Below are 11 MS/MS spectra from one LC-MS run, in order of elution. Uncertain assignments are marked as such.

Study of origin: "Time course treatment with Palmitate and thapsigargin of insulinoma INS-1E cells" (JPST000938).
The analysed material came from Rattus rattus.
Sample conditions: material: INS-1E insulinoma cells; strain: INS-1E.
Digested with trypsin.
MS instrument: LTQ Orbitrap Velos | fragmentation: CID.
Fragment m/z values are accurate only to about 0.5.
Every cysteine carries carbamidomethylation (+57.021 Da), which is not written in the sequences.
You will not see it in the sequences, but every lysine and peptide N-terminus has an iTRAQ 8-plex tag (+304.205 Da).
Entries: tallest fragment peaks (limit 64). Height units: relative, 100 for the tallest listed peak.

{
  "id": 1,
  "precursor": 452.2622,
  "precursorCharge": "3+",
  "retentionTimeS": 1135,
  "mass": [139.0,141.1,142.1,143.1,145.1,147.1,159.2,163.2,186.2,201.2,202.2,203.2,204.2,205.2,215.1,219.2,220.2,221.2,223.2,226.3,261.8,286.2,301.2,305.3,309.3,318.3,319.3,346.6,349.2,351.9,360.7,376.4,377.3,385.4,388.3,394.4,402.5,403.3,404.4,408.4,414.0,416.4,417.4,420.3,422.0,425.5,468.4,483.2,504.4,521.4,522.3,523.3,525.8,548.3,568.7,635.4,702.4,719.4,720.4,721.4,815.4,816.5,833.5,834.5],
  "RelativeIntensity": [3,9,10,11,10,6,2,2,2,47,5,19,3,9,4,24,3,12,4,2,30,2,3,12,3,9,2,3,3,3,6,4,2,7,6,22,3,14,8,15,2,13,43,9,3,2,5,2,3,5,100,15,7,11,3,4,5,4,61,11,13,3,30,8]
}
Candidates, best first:
1. DQN(+0.98)GLAK (98%)
Precursor error: -4.9 ppm | Residues the ladder does not order: N3-G4, A6-K7
Ion assignments:
522.3,y2
720.4,b4
417.4,b5(2+)
261.8,y2(2+)
833.5,b5
408.4,b5-H2O(2+)
523.3,y2 iso1
815.4,b5-H2O
721.4,b4 iso1
548.3,b2
318.3,y3(2+)
420.3,b1
834.5,b5 iso1
360.7,b4(2+)
468.4,y6(2+)
816.5,b5-H2O iso1
504.4,y2-H2O

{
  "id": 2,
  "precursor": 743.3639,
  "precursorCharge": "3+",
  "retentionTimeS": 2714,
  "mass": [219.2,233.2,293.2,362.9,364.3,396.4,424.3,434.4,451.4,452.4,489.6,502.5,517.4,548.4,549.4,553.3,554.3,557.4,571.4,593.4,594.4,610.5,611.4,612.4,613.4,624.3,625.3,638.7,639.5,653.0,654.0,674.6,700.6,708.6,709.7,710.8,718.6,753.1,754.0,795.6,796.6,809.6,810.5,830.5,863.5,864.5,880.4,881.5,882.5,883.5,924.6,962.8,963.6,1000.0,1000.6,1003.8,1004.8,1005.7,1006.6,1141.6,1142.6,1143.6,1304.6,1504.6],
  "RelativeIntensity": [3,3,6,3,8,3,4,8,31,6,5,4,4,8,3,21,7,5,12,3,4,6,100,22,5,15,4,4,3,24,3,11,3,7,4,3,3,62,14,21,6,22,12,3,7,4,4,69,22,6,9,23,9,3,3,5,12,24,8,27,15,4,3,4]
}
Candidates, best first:
1. EN(+0.98)NM(+15.99)APYYEALCK (50%)
2. ENN(+0.98)M(+15.99)APYYEALCK (45%)
The doubt is over which residue is modified.
Ion assignments for the first candidate:
611.4,y2
881.5,b5
753.1,b10(2+)
451.4,y1
1141.6,b7
653.0,b8(2+)
809.6,b11(2+)
882.5,b5 iso1
612.4,y2 iso1
795.6,y4
1142.6,b7 iso1
571.4,b7(2+)
674.6,y8(2+)
924.6,y5
863.5,b5-H2O
796.6,y4 iso1
452.4,y1 iso1
594.4,y2-NH3
1504.6,b10
1304.6,b8
593.4,y2-H2O
362.9,y3(2+)

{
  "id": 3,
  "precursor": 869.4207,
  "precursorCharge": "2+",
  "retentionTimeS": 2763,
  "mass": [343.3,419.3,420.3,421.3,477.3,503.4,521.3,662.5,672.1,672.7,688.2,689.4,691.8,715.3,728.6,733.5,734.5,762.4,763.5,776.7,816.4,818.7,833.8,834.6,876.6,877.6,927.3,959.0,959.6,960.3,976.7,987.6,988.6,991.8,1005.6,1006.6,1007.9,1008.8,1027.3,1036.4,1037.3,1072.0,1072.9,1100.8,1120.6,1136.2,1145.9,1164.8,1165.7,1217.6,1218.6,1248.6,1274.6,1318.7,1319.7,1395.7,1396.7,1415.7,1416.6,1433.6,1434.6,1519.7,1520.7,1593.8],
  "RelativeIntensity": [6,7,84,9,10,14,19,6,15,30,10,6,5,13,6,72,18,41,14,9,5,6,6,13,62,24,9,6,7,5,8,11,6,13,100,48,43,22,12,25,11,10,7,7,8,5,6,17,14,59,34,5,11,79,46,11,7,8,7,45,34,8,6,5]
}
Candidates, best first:
1. DTPDEPW(+31.99)AFPAR (85%)
Precursor error: -2.5 ppm | Residues the ladder does not order: W7-A8, P10-R12
Ion assignments:
1005.6,y8
420.3,b1
1318.7,y11
733.5,b4
876.6,y7
1217.6,y10
1006.6,y8 iso1
1319.7,y11 iso1
762.4,y6-NH3
1218.6,y10 iso1
877.6,y7 iso1
521.3,b2
734.5,b4 iso1
763.5,y6-NH3 iso1
503.4,b2-H2O
715.3,b4-H2O
834.6,a5
1395.7,b9
987.6,y8-H2O
421.3,b1 iso1
1120.6,y9
1396.7,b9 iso1
959.6,b6
343.3,y3
1248.6,b8

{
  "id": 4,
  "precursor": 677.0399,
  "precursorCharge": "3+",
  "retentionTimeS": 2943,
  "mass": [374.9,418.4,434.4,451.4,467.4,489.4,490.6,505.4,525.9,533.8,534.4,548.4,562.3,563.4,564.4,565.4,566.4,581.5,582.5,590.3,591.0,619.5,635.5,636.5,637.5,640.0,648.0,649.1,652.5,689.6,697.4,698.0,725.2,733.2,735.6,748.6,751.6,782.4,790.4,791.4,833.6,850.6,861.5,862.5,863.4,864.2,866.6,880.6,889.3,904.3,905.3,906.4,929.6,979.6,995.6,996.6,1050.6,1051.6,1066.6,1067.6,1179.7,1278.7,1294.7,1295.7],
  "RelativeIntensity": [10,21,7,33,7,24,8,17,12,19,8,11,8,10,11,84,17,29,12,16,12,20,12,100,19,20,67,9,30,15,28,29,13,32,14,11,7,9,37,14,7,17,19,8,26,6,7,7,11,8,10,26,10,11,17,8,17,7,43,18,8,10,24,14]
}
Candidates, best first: no reliable match

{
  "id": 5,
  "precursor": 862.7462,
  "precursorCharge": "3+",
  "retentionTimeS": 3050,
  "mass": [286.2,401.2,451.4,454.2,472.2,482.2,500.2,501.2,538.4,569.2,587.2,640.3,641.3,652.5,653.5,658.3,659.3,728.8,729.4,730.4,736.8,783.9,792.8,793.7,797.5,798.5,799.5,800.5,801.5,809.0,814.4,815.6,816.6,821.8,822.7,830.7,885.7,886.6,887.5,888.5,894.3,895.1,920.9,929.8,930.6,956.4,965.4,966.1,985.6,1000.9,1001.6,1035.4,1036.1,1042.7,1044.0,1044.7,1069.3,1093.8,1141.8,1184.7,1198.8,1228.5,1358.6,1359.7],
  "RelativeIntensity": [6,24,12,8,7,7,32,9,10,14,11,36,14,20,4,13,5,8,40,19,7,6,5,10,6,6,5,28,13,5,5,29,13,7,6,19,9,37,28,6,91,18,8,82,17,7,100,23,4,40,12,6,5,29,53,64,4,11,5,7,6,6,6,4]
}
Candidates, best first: unknown

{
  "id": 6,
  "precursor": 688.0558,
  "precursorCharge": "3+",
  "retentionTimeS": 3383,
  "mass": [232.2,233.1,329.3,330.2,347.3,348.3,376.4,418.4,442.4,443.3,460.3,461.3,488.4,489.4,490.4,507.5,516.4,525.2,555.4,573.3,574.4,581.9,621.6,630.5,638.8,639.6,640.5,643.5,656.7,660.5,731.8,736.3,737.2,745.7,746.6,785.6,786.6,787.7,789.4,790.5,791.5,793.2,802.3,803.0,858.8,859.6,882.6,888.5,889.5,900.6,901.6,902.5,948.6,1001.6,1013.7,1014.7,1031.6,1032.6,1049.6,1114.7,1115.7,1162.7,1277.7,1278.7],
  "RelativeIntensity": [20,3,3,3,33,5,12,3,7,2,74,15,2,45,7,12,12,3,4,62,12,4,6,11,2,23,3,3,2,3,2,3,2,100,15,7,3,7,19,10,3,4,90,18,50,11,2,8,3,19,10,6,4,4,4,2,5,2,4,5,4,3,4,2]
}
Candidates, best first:
1. ALPGM(+15.99)GTTIDVILIN(+0.98)GR (60%)
2. ALP(+15.99)GMGTTIDVILIN(+0.98)GR (35%)
The doubt is over which residue is modified.
Ion assignments for the first candidate:
745.7,b12(2+)
802.3,b13(2+)
460.3,y4
573.3,y5
858.8,b14(2+)
489.4,b2
347.3,y3
639.6,b10(2+)
232.2,y2
900.6,y8
461.3,y4 iso1
507.5,y9(2+)
516.4,b8-H2O(2+)
376.4,b1
574.4,y5 iso1
630.5,b10-H2O(2+)
901.6,y8 iso1
785.6,y7
490.4,b2 iso1
1031.6,b8-H2O
1114.7,y10
1049.6,b8
948.6,b7
1277.7,b10
581.9,b9(2+)
555.4,y5-H2O
1013.7,y9
1115.7,y10 iso1
330.2,y3-NH3
786.6,y7 iso1
329.3,y3-H2O
643.5,b4
1162.7,b9
1032.6,b8-H2O iso1
882.6,y8-H2O
1278.7,b10 iso1
1014.7,y9 iso1

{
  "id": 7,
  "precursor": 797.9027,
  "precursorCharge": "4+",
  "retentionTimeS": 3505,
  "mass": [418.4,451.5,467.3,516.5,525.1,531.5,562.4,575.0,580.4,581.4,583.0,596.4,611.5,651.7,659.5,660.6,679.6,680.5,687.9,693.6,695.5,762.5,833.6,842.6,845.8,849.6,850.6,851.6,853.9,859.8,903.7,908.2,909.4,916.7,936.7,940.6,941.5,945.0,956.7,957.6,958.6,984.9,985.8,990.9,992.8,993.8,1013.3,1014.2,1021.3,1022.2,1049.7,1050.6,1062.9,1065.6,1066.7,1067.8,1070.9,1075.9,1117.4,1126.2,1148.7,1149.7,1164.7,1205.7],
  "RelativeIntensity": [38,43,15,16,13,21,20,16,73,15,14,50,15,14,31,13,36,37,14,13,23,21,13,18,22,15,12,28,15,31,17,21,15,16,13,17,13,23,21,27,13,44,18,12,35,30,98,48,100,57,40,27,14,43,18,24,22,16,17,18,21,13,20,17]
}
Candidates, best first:
1. ILQSSSEVGYDAM(+15.99)LGDFVNM(+31.99)VEK (90%)
Precursor error: -1.9 ppm | Residues the ladder does not order: S6-E7, Y10-M13, D16-F17, N19-M20
Ion assignments:
1021.3,y15(2+)
580.4,y2
451.5,y1
1049.7,b7
418.4,b1
679.6,y3
992.8,y14(2+)
659.5,b3
851.6,b13(2+)
1050.6,b7 iso1
1067.8,b17(2+)
1070.9,y16(2+)
1148.7,b8
531.5,b2
956.7,y5
908.2,b14(2+)
842.6,y4 or b13-H2O(2+)
1205.7,b9
1117.4,b18(2+)
581.4,y2 iso1
660.6,b3 iso1
833.6,b5
936.7,b15(2+)
1149.7,b8 iso1

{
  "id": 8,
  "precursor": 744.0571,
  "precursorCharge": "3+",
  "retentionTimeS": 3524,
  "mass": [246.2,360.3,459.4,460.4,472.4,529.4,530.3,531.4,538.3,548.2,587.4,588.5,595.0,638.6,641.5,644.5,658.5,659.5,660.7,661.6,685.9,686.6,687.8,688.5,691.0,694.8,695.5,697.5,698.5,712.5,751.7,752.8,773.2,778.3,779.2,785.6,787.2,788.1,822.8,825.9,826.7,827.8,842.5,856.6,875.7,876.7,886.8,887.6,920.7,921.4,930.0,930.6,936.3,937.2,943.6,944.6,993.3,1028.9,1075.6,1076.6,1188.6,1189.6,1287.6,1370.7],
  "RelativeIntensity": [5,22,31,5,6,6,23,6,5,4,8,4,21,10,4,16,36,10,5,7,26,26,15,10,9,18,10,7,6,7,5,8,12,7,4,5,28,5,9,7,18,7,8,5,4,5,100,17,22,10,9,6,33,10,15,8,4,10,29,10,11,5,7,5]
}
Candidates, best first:
1. NEEDAT(-18.01)ELVTLAQAVNAR (35%)
2. NEED(-18.01)ATELVTLAQAVNAR (30%)
3. NEEDATE(-18.01)LVTLAQAVNAR (10%)
4. NEE(-18.01)DATELVTLAQAVNAR (10%)
The doubt is over which residue is modified.
Ion assignments for the first candidate:
886.8,b14(2+)
658.5,y6
936.3,b15(2+)
459.4,y4
1075.6,b7
787.2,b12(2+)
685.9,b10-H2O(2+)
530.3,y5
360.3,y3
595.0,b8(2+)
694.8,b10(2+)
644.5,b9(2+)
943.6,y9
1188.6,b8
1076.6,b7 iso1
659.5,y6 iso1
1028.9,b17(2+)
842.5,y8
944.6,y9 iso1
1287.6,b9
712.5,y7-NH3
472.4,y9(2+)
460.4,y4 iso1
1189.6,b8 iso1
246.2,y2
1370.7,b10-H2O
751.7,b11(2+)
641.5,y6-NH3
993.3,b16(2+)

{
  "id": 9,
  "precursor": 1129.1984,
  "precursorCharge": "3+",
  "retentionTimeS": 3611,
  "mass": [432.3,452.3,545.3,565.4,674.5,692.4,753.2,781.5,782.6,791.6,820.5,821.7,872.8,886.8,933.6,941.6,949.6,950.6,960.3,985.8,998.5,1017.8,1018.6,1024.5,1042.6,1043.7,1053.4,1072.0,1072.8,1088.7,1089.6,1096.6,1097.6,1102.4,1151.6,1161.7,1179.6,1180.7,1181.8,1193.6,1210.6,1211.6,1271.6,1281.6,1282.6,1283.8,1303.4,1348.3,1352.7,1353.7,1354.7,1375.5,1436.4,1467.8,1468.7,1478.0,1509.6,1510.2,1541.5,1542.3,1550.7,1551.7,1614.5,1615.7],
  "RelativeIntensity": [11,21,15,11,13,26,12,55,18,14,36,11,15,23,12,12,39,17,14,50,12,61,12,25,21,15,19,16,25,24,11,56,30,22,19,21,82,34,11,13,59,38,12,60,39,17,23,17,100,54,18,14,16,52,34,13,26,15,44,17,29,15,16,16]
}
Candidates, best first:
1. FTLDCTHPVED(-18.01)GIM(+15.99)DAANFEQFLQER (60%)
2. FTLDCTHPVE(-18.01)DGIM(+15.99)DAANFEQFLQER (20%)
The doubt is over which residue is modified.
Ion assignments for the first candidate:
1352.7,y11
1179.6,b7
1017.8,b15(2+)
1281.6,y10
1210.6,y9
1096.6,y8
781.5,b4
1353.7,y11 iso1
1467.8,y12
1541.5,b24(2+)
949.6,y7
1282.6,y10 iso1
1211.6,y9 iso1
820.5,y6
1180.7,b7 iso1
1468.7,y12 iso1
1097.6,y8 iso1
692.4,y5
1024.5,b6-H2O
1088.7,b17(2+)
886.8,b13(2+)
1303.4,y22(2+)
1042.6,b6
452.3,b1
1161.7,b7-H2O
1151.6,a7
1053.4,b16(2+)
782.6,b4 iso1
950.6,y7 iso1
545.3,y4
1043.7,b6 iso1
960.3,b14(2+)
1193.6,y9-NH3
1478.0,b23(2+)
941.6,y16(2+) or b5
821.7,y6 iso1
432.3,y3

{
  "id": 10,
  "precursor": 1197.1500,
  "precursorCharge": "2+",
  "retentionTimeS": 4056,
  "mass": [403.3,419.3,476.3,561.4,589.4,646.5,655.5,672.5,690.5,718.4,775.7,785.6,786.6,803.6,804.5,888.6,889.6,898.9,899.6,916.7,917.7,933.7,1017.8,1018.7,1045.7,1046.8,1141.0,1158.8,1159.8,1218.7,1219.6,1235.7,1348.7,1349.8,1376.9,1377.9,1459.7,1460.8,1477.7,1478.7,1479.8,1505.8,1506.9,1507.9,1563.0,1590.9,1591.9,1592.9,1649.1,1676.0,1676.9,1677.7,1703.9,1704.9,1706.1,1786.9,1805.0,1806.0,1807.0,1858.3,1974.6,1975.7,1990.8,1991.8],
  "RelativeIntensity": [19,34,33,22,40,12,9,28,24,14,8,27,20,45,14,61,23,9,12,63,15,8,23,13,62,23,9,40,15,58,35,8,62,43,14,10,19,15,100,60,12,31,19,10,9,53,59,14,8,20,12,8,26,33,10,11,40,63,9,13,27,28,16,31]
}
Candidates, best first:
1. NGLTLIELW(+31.99)EGLTVDDIR (90%)
Precursor error: +2.6 ppm | Residues the ladder does not order: T13-D15, D16-R18
Ion assignments:
1477.7,y12
916.7,b6
1045.7,b7
1348.7,y11
888.6,y8
1478.7,y12 iso1
1591.9,y13 iso1
1590.9,y13
803.6,b5
1349.8,y11 iso1
1805.0,y15
589.4,b3
1158.8,b8
419.3,b1
476.3,b2
1704.9,y14 iso1
1505.8,b10
672.5,b4-H2O
785.6,b5-H2O
1703.9,y14
690.5,b4
1046.8,b7 iso1
1017.8,a7 or y9
889.6,y8 iso1
561.4,a3
1676.0,b12
1506.9,b10 iso1
403.3,y3
1459.7,y12-H2O
917.7,b6 iso1
1460.8,y12-H2O iso1
1159.8,b8 iso1
718.4,y6
804.5,b5 iso1
1376.9,b9
1676.9,b12 iso1
899.6,b6-NH3
1786.9,y15-H2O
1377.9,b9 iso1
1563.0,b11
1235.7,y10
775.7,a5

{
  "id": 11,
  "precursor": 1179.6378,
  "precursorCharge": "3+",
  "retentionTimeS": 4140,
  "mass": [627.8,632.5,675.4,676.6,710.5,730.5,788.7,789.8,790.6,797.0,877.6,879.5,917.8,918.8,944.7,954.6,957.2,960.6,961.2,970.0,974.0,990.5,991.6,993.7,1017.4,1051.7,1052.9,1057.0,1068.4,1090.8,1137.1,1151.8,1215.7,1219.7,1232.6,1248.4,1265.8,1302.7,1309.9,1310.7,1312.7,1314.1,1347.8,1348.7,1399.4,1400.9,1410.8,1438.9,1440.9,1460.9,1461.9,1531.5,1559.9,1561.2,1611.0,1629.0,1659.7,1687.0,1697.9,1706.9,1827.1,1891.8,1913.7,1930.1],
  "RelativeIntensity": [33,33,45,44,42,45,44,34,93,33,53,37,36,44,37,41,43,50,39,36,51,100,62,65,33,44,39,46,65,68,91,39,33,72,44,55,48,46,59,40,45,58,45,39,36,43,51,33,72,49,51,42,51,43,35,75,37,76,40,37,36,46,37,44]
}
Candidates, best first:
1. DHRRIIHDLAQVYGLESVSYDSEPK as its M+1 isotope (15%)
2. LYECKIYKESFTASSSLTGHFR (10%)
More than one sequence is compatible with the scan.
Ion assignments for the first candidate:
990.5,b14(2+)
1461.9,b9 iso1
1460.9,b9
1347.8,b8
1232.6,b7
1348.7,b8 iso1
879.5,y5